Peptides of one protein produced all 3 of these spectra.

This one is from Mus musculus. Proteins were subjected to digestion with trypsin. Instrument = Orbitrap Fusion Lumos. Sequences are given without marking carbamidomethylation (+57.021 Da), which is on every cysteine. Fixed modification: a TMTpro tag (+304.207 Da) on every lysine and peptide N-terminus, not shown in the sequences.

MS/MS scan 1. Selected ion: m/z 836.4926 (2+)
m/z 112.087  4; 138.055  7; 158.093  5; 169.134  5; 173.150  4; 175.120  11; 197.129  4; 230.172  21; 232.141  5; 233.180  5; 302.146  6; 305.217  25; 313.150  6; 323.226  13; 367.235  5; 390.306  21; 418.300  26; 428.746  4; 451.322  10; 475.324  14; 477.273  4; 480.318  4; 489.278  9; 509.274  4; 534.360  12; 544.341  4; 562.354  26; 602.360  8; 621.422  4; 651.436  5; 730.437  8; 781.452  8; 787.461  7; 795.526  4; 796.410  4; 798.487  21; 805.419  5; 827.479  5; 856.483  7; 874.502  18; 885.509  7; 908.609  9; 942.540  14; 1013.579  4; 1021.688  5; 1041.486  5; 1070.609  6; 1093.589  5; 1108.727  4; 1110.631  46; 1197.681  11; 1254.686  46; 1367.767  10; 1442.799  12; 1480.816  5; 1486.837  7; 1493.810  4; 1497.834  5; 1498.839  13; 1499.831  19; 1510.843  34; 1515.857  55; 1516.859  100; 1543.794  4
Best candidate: LGSPAGSPVLGISGR
Confidence in the match: very strong
Fragment assignments:
112.09  imm. R-NH3
158.09  y_1-NH3
169.13  internal PV-CO
175.12  y_1
197.13  internal PV
232.14  y_2
302.15  y_3-NH3
305.22  intact tag
313.15  internal GSPA
367.24  internal PVLG
390.31  a_1
418.30  b_1
475.32  b_2
480.32  internal PVLGI
489.28  y_5
509.27  internal PAGSPV
534.36  a_3
544.34  b_3-H2O
562.35  b_3
602.36  y_6
730.44  b_5
781.45  y_8-NH3
787.46  b_6
798.49  y_8
827.48  p-H2O^2
856.48  b_7-H2O
874.50  b_7
885.51  y_9
942.54  y_10
1013.58  y_11
1070.61  b_9
1093.59  y_12-NH3
1110.63  y_12
1197.68  y_13
1254.69  y_14
1497.83  b_14

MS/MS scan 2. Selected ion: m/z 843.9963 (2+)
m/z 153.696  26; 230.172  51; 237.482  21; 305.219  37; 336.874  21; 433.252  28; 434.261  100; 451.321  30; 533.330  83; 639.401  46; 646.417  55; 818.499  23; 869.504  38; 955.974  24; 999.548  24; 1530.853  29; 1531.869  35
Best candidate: EVLTATESTK
Confidence in the match: very strong
Fragment assignments:
305.22  intact tag
434.26  b_1
451.32  y_1
533.33  b_2
639.40  y_3
646.42  b_3
818.50  b_5
869.50  y_5

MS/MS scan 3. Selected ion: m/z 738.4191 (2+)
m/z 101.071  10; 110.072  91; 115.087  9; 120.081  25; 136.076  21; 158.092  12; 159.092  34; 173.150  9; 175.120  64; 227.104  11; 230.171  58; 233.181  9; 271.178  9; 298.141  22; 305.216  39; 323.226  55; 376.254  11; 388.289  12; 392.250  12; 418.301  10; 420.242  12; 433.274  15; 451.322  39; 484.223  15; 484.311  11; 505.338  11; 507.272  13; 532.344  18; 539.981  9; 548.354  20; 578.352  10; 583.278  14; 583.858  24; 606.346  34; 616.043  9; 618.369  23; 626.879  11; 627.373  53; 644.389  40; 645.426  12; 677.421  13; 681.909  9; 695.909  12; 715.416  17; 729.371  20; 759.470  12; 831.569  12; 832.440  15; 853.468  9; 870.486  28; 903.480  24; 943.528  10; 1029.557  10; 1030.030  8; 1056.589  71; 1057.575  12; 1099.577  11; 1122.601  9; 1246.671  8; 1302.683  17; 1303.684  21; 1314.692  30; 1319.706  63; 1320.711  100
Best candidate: DSVPEAWVIR
Confidence in the match: very strong
Fragment assignments:
158.09  y_1-NH3
159.09  imm. W
175.12  y_1
271.18  y_2-NH3
298.14  internal PEA
305.22  intact tag
392.25  a_1
420.24  b_1
484.22  internal PEAW
507.27  b_2
578.35  a_3
606.35  b_3
644.39  y_5
832.44  b_5
853.47  y_7-NH3
870.49  y_7
903.48  b_6
1056.59  y_9

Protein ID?
Diacylglycerol kinase theta (Dgkq, Q6P5E8).

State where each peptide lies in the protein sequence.
LGSPAGSPVLGISGR (20-34), EVLTATESTK (284-293), DSVPEAWVIR (373-382).

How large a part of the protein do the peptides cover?
35 of its 934 residues (4%).